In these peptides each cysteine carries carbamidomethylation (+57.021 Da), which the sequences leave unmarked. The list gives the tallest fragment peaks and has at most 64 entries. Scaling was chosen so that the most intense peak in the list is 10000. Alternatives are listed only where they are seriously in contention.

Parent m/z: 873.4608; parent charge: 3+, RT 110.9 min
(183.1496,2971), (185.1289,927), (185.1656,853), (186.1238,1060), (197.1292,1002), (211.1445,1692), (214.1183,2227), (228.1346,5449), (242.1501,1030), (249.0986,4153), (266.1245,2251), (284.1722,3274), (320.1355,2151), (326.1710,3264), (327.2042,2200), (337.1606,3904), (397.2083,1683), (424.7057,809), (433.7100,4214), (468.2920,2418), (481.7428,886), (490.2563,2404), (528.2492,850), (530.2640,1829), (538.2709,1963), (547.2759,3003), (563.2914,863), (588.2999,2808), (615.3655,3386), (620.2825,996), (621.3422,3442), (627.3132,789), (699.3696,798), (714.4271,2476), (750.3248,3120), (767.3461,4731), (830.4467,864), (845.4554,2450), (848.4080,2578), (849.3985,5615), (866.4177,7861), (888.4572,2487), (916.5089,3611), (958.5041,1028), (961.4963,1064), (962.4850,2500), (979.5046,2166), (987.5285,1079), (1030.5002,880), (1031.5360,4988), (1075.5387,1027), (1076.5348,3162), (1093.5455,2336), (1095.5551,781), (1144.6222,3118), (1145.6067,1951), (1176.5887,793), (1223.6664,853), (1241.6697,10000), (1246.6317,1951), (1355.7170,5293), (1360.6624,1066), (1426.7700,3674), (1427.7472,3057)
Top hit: QHAPN[Deamidated]AFVINVANPLDAMVFALHK (prob. 0.95)
Chemical formula: C120H184N32O32S; Share of listed intensity explained: 89%; Bonds covered: 18 of 23; Source protein: Malate dehydrogenase (mdh, Q6ZZC6); Protein positions: 114-137; Neutral mass: 2617.361 Da; Order taken from the database: Q1-H2, P4-A6, A21-L22, H23-K24
Matched peaks: 183.1496 (int(PL-CO)) | 185.1289 (int(AL)) | 186.1238 (int(NV-CO)) | 211.1445 (int(PL)) | 214.1183 (int(NV)) | 228.1346 (int(IN)) | 249.0986 (b2-NH3) | 266.1245 (b2) | 284.1722 (y2) | 320.1355 (b3-NH3) | 326.1710 (int(PLD)) | 327.2042 (int(VIN)) | 337.1606 (b3) | 397.2083 (int(PLDA)) | 424.7057 (b8-H2O(2+)) | 433.7100 (b8(2+)) | 468.2920 (y4) | 481.7428 (b9-NH3(2+)) | 490.2563 (b9(2+)) | 528.2492 (int(PLDAM)) | 530.2640 (int(PN[Deamidated]AFV)) | 538.2709 (b10-H2O(2+)) | 547.2759 (b10(2+)) | 588.2999 (b11-NH3(2+)) | 615.3655 (y5) | 620.2825 (b6) | 621.3422 (y11(2+)) | 714.4271 (y6) | 750.3248 (b7-NH3) | 767.3461 (b7) | 845.4554 (y7) | 848.4080 (b8-H2O) | 849.3985 (b8-NH3) | 866.4177 (b8) | 916.5089 (y8) | 961.4963 (b9-H2O) | 962.4850 (b9-NH3) | 979.5046 (b9) | 1031.5360 (y9) | 1075.5387 (b10-H2O) | 1076.5348 (b10-NH3) | 1093.5455 (b10) | 1144.6222 (y10) | 1223.6664 (y11-H2O) | 1241.6697 (y11) | 1246.6317 (b12-NH3) | 1355.7170 (y12) | 1360.6624 (b13-NH3) | 1426.7700 (y13)

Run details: The sample originates from Myxococcus xanthus DK 1622. Recorded for this sample: strain: DK1622 derivative. Digestion: trypsin. The experiment used Q Exactive as its mass spectrometer.